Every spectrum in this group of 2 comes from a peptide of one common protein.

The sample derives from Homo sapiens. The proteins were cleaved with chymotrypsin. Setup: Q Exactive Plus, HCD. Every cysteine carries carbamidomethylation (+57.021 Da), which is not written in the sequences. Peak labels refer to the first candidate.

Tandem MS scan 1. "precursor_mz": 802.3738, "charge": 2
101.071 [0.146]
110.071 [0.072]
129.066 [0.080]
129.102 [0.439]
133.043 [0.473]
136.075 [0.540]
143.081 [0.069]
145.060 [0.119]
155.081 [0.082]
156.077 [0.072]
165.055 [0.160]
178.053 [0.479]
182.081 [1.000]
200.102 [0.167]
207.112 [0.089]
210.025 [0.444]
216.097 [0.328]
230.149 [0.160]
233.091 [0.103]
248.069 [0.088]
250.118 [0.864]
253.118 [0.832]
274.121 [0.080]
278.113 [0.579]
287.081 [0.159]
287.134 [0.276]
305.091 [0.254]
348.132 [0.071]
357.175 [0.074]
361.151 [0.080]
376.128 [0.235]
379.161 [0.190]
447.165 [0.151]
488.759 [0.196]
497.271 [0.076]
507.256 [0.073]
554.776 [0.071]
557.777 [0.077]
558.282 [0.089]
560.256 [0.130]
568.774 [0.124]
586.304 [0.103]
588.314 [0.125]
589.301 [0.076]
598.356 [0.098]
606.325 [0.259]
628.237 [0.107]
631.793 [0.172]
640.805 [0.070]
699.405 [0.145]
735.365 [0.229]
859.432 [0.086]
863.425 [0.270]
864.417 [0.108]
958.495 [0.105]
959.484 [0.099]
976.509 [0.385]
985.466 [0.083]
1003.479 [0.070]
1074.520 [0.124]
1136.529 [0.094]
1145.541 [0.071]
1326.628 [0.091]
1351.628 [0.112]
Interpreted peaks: {"y1": 182.081, "a2": 250.118, "y2": 253.118, "b2": 278.113, "imm Y": 136.075, "imm C(cam)": 133.043, "b8": 976.509, "internal-SGA": 216.097, "internal-SGAA": 287.134, "b7": 863.425, "b5": 606.325, "internal-CSG": 305.091, "internal-CSGA": 376.128, "b6": 735.365, "b8++": 488.759, "b3": 379.161, "b11-H2O++": 631.793, "internal-GAA": 200.102, "internal-TK": 230.149, "internal-CSG-H2O": 287.081, "imm Q": 101.071, "b9-NH3++": 560.256, "b5-H2O": 588.314, "b9++": 568.774, "internal-SG": 145.060, "b12": 1351.628, "y6": 628.237, "b8-H2O": 958.495, "b8-NH3": 959.484, "b9": 1136.529, "y12": 1326.628, "internal-CS": 248.069, "internal-LC": 274.121, "b3-H2O": 361.151, "internal-GA": 129.066, "b5-NH3": 589.301, "internal-VEQ": 357.175, "b4": 507.256, "b11++": 640.805, "internal-AA": 143.081}
First choice: NYTKVEQLCSGAAY (confidence 0.99)

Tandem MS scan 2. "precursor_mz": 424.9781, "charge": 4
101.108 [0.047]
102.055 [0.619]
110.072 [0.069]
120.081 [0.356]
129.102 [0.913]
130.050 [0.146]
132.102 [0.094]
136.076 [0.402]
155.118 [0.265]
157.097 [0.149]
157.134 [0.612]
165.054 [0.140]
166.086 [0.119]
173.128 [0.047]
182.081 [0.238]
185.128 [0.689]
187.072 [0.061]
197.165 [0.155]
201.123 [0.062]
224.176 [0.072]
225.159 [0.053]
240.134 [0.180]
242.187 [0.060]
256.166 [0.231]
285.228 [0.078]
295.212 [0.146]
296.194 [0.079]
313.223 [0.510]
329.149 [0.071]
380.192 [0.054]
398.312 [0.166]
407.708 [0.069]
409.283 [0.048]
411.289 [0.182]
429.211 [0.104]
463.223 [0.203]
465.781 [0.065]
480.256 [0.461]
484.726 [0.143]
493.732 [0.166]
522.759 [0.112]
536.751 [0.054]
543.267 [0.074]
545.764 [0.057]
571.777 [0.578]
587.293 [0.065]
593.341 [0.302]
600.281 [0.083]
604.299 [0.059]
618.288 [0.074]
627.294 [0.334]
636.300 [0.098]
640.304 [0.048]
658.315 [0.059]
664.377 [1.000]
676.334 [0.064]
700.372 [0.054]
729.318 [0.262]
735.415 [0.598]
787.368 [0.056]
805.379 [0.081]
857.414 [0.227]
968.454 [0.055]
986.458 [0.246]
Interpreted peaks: {"imm E": 102.055, "y9++": 571.777, "b3": 313.223, "imm Y": 136.076, "imm F": 120.081, "y10-H2O++": 627.294, "y5": 729.318, "y7": 986.458, "y1": 182.081, "y6": 857.414, "y7++": 493.732, "b3-H2O": 295.212, "y7-H2O++": 484.726, "y6++": 429.211, "y10++": 636.300, "y4": 600.281, "b3-NH3": 296.194, "a3": 285.228, "y8++": 543.267, "b2-H2O": 224.176, "y2": 329.149, "b2": 242.187, "y7-H2O": 968.454, "b2-NH3": 225.159, "b4-NH3": 409.283, "a1": 101.108}
First choice: KLALEGVEKERDFY (confidence 0.99)

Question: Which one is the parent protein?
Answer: Microtubule-associated protein RP/EB family member 2 (MAPRE2, Q15555).

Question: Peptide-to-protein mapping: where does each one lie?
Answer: NYTKVEQLCSGAAY (74-87), KLALEGVEKERDFY (255-268).

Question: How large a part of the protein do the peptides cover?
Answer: 9% of the sequence (28 out of 327 residues).